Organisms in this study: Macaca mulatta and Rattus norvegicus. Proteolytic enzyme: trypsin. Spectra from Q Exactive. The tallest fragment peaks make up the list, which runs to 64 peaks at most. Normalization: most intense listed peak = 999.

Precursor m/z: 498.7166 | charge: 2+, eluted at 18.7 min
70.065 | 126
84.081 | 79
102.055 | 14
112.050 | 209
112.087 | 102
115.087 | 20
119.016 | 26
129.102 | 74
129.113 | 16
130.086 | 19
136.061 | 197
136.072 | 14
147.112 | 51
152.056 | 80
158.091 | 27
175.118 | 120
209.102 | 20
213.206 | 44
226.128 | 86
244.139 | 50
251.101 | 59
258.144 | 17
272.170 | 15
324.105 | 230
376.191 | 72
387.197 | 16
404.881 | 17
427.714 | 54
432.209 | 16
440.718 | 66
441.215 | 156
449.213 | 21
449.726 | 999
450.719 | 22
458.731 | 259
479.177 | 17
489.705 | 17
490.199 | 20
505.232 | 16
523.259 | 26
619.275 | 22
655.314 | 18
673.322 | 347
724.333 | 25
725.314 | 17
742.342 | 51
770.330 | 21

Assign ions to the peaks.
ion	m/z
y1	175.12
y4	376.19
y5	505.23
y7	673.32
b2	324.11
y1-NH3	158.09
y7-H2O	655.31
y8-H3PO4	742.34
b2-H3PO4	226.13
b5-H3PO4	523.26
b8-H3PO4	724.33
a1	129.11
prec-H3PO4++	449.73
prec-H2O++	489.71
prec-NH3++	490.20
imm(P)	70.07
imm(E)	102.06
imm(R-NH3)	112.09

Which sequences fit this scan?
{"RS[Phospho]PAEGSGR": "near certain, 99%"}

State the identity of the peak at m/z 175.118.
Ion: y1. m/z: 175.118. Corresponds to the last residue (R), charge 1+.

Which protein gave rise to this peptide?
Microtubule associated protein 1S (MAP1S, A0A1D5Q6Y9, Macaca mulatta), residues 649 to 657; number of other genes with the same peptide: 1.

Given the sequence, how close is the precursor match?
From the calculated m/z, 498.7166, an error of +0.1 ppm follows.

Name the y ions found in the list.
y1, y4, y5 and y7.